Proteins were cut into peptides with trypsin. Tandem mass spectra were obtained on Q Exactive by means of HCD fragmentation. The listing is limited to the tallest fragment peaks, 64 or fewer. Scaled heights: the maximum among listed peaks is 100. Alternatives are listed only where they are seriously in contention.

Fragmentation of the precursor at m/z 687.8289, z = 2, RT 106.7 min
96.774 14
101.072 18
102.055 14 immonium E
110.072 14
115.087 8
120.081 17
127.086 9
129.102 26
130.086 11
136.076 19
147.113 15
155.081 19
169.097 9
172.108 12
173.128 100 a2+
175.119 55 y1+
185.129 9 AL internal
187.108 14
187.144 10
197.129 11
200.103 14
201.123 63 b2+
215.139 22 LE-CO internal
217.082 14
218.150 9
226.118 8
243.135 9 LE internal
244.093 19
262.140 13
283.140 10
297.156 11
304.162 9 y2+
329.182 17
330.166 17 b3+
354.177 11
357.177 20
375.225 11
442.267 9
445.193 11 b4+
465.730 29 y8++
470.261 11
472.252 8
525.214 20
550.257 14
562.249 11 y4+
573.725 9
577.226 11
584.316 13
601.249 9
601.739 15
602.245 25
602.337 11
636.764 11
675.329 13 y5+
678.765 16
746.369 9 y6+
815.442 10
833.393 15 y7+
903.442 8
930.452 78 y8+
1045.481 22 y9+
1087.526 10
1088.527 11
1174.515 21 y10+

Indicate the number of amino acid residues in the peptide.
It has 12 residues.

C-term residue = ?
R (arginine).

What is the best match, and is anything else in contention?
SLEDPSALEEER
Posterior probability: 90%

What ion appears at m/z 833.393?
m/z 833.393 is assigned as y7+, that is, the last 7 residues (SALEEER), charge 1+.

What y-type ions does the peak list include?
y1, y2, y4, y5, y6, y7, y8, y9 and y10.

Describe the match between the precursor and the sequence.
The expected m/z is 687.8228, making the error +8.9 ppm.